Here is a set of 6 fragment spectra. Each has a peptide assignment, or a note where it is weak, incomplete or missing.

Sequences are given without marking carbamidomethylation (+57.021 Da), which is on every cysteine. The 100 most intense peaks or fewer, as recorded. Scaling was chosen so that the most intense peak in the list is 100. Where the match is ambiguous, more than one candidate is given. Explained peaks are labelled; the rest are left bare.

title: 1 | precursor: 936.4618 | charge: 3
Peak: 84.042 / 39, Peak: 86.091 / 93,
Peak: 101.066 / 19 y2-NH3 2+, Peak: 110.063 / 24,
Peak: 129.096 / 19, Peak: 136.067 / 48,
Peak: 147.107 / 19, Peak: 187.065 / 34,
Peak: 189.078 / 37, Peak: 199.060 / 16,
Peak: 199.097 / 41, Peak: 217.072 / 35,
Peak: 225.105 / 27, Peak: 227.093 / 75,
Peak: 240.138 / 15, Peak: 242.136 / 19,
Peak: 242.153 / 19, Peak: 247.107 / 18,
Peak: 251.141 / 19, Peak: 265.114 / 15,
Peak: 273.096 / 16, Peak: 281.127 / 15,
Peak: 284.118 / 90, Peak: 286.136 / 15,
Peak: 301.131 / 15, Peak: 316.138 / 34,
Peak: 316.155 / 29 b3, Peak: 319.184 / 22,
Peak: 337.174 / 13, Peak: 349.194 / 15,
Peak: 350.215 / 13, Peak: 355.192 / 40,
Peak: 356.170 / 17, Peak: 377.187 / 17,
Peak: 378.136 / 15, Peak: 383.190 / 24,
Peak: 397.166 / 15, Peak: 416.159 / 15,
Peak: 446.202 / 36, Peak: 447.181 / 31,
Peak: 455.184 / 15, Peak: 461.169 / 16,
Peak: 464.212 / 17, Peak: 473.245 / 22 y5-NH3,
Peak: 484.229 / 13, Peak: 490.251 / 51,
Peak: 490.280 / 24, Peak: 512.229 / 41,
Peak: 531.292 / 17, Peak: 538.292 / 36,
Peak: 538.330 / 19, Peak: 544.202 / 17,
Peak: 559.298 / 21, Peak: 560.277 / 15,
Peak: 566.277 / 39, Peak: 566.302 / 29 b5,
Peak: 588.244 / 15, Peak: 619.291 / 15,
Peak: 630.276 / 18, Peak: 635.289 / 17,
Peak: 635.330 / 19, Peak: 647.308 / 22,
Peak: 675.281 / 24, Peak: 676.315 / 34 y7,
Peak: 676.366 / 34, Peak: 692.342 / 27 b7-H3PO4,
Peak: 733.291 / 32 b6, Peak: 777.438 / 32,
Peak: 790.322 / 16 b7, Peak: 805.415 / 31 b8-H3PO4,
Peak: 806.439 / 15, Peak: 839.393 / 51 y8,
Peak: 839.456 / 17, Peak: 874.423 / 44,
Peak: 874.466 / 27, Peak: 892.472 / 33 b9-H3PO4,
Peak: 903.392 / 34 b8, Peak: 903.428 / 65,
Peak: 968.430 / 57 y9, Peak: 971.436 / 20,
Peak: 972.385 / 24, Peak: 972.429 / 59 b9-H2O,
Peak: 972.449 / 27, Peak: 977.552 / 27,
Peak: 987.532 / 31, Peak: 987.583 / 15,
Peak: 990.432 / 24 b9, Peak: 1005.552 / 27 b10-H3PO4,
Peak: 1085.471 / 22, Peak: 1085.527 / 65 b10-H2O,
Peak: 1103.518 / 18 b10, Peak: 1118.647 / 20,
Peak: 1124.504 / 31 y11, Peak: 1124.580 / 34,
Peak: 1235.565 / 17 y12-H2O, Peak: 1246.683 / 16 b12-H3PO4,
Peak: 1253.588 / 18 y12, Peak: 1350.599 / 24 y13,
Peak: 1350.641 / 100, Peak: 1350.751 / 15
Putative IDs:
- SEVLHS(ph)GISIIQIPEGVEYGEGNTAK (prob. 80%)
- S(ph)EVLHSGISIIQIPEGVEYGEGNTAK (prob. 20%)
Localization is not certain.

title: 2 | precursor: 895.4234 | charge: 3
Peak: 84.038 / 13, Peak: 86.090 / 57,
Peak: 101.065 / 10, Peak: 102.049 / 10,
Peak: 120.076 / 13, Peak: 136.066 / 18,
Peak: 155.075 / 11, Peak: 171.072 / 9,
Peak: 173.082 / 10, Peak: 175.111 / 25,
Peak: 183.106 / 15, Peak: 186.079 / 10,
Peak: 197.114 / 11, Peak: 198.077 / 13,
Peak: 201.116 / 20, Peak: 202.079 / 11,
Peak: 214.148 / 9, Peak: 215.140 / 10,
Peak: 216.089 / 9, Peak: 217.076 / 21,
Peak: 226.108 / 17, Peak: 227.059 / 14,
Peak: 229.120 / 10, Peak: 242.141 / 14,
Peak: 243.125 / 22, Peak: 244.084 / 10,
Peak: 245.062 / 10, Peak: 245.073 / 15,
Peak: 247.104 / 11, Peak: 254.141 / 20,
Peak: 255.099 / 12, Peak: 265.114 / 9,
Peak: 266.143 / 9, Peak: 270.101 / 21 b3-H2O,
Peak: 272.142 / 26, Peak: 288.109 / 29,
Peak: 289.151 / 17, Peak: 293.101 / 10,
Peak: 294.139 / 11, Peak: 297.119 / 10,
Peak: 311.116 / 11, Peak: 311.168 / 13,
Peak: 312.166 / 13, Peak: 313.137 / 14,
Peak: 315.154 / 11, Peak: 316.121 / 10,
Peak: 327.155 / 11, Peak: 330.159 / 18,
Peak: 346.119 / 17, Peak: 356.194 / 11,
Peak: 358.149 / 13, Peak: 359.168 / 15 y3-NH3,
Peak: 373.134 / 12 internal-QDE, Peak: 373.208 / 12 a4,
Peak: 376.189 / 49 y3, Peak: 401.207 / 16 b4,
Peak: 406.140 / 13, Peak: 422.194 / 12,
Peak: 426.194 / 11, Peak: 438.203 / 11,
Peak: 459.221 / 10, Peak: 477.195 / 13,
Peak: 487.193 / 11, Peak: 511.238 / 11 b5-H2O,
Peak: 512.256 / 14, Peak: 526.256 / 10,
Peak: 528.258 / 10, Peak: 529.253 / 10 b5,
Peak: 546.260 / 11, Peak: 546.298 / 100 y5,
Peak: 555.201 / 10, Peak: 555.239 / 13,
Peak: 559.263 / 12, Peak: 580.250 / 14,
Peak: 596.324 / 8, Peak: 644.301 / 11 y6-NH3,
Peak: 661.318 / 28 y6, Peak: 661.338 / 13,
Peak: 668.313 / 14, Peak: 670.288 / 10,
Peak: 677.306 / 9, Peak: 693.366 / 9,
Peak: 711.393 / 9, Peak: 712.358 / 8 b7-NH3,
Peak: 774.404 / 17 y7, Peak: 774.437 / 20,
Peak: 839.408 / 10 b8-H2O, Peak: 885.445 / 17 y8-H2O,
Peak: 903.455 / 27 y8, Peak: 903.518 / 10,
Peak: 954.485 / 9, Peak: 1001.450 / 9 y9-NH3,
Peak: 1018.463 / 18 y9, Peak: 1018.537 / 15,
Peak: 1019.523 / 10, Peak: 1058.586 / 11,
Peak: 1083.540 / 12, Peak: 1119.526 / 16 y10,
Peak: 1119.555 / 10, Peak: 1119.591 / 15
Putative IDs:
- ATDLQSIQDEIS(ph)ALTDEIDGISNR (prob. 50%)
- ATDLQS(ph)IQDEISALTDEIDGISNR (prob. 35%)
Localization is not certain.

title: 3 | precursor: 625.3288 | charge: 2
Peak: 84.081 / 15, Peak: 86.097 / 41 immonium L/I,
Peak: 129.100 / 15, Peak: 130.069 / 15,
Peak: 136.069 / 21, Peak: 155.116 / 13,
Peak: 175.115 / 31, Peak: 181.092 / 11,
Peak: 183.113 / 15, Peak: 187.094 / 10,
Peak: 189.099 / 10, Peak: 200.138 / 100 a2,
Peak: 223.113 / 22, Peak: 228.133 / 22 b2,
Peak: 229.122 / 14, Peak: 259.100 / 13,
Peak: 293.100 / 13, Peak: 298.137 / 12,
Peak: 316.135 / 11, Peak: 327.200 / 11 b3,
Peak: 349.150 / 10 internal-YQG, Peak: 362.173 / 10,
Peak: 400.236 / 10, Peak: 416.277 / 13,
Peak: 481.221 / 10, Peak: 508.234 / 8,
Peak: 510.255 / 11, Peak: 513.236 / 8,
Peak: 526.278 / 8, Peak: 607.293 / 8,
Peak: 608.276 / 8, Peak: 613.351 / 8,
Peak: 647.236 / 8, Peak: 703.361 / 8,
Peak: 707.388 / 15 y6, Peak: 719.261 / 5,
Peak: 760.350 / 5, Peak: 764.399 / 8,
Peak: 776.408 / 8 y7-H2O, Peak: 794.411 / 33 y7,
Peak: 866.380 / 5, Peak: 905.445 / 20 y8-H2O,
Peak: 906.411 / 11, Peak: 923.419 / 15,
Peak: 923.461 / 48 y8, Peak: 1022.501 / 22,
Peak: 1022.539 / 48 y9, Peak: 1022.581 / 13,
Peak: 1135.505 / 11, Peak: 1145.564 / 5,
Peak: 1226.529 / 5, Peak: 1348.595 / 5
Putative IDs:
- NIVESYQGALR (prob. 90%)

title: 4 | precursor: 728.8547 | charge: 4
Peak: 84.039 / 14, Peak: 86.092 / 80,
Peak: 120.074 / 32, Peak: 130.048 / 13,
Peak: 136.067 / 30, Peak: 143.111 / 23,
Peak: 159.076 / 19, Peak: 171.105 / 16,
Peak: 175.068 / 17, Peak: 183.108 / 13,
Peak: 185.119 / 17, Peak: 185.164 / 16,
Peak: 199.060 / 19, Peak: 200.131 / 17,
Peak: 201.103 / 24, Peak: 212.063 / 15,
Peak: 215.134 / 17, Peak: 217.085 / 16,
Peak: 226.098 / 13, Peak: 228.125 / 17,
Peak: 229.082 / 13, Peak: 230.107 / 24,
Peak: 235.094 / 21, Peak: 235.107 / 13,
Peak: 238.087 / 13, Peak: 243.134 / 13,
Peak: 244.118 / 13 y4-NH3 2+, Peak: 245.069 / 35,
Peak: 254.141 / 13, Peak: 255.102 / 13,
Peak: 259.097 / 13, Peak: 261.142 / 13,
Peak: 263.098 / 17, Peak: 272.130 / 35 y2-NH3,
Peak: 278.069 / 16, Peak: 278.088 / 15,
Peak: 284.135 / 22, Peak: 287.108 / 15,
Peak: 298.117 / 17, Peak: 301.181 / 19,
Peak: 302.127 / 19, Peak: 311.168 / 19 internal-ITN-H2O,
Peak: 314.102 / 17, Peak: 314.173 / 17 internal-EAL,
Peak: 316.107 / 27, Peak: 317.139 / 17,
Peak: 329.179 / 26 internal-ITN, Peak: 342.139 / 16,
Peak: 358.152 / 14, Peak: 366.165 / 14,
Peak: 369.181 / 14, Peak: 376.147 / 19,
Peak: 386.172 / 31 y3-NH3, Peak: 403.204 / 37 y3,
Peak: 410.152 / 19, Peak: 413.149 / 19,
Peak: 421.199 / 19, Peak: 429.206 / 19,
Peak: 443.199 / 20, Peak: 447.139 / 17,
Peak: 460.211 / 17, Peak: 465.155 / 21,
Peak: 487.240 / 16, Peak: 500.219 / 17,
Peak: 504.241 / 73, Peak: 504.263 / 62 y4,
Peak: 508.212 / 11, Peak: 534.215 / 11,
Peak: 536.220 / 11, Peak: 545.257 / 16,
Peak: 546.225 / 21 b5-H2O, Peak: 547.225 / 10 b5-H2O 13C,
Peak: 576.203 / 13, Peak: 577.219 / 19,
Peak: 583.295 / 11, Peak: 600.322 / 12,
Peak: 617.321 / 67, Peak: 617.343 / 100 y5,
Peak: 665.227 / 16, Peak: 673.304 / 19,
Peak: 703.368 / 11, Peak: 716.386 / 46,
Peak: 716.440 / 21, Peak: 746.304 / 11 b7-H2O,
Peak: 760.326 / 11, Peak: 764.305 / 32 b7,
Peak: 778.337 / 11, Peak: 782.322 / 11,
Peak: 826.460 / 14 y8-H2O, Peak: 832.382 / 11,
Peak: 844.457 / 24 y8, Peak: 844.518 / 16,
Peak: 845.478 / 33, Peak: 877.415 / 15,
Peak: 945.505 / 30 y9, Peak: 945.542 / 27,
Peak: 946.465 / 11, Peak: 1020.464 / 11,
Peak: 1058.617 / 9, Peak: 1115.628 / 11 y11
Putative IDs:
- VSDFDEALEVANNTEYGLTGAVITNNR (prob. 90%)

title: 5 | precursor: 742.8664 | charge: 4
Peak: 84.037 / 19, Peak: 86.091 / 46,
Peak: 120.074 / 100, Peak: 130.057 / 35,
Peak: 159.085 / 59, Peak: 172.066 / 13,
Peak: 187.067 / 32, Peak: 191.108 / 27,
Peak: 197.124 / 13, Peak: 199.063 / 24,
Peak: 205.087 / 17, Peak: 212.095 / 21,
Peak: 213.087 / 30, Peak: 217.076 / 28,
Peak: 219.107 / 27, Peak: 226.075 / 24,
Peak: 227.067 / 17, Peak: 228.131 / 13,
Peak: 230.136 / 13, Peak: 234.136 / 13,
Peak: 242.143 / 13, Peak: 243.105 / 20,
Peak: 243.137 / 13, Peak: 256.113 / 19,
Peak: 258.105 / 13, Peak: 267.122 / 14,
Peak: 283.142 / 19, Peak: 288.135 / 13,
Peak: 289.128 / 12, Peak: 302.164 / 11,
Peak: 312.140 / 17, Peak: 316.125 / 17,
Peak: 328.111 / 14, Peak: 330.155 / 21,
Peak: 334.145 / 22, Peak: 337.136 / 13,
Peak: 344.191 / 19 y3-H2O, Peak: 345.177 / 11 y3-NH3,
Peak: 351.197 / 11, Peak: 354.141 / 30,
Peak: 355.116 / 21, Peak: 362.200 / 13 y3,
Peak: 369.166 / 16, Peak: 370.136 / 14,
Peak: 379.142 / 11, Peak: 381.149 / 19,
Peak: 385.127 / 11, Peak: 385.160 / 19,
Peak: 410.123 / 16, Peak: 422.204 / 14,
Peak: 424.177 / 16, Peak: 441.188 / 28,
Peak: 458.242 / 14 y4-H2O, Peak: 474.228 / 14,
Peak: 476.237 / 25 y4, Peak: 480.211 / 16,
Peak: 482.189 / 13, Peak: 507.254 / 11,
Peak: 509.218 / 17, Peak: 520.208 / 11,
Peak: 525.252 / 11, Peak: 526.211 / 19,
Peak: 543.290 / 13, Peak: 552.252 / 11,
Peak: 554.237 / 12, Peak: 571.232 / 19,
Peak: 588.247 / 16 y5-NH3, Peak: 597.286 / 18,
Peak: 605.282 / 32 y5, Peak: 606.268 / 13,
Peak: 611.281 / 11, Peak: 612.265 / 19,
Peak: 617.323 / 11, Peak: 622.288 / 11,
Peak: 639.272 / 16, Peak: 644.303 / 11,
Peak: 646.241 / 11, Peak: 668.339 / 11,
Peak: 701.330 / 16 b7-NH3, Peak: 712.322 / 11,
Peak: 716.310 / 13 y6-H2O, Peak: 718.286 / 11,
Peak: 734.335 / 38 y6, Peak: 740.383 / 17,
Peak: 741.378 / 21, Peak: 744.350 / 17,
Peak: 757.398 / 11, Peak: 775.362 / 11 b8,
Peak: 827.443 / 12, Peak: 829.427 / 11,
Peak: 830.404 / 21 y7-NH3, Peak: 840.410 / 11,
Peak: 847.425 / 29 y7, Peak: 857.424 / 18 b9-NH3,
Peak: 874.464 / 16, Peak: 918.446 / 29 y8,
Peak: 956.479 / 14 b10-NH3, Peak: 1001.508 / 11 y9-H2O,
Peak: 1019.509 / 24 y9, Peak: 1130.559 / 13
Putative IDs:
- AFINGNTGVVFGEWSEIQTAIEENQSK (prob. 90%)

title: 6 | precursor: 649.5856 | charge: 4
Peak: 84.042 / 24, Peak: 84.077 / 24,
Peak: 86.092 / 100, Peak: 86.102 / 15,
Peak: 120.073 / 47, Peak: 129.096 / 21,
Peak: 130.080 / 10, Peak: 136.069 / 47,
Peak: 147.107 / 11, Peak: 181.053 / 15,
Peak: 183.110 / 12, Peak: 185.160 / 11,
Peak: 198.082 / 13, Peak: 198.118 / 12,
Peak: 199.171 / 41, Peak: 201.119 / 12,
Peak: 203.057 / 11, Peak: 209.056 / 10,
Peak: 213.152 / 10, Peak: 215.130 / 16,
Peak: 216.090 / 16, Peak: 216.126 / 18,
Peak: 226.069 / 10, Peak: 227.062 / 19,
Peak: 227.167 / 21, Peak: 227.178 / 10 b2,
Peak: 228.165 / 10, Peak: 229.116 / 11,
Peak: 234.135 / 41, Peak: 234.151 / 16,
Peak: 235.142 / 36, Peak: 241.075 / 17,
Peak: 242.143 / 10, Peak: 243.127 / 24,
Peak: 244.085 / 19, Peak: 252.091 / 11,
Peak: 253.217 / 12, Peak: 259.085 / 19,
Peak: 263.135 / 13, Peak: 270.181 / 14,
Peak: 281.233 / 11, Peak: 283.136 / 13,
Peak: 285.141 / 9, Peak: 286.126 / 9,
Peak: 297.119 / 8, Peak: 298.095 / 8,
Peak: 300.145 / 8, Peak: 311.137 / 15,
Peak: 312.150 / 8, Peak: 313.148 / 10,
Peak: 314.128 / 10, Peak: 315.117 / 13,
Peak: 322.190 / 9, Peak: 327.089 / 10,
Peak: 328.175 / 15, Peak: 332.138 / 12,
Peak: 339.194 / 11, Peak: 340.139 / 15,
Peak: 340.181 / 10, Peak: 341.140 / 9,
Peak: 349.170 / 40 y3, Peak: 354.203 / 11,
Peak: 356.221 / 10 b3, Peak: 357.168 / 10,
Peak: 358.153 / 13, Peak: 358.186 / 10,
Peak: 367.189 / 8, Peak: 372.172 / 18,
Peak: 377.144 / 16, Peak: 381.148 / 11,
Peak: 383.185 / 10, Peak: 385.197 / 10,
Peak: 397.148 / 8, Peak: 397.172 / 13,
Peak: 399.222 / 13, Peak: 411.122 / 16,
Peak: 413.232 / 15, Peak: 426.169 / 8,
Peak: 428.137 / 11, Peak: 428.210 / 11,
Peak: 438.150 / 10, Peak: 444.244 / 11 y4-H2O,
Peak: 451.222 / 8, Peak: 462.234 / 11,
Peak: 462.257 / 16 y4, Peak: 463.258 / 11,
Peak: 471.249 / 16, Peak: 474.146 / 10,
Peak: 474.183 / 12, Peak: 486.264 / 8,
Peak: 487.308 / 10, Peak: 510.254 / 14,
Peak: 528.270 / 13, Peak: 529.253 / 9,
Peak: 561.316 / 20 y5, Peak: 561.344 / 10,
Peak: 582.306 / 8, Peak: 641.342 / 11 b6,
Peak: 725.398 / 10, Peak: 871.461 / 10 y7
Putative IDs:
- LLEEVGVIQDALTNNDFYVIDSK (prob. 90%)

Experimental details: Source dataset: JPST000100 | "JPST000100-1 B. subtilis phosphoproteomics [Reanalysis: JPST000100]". Organism of origin: Bacillus subtilis. Bacterial protein digestion, phosphopeptide enrichment, LC-MS/MS on a TripleTOF 5600. Conditions of this sample: extract: phosphopeptide enrichment. Peptides were produced with trypsin as the protease. Acquired on TripleTOF 5600.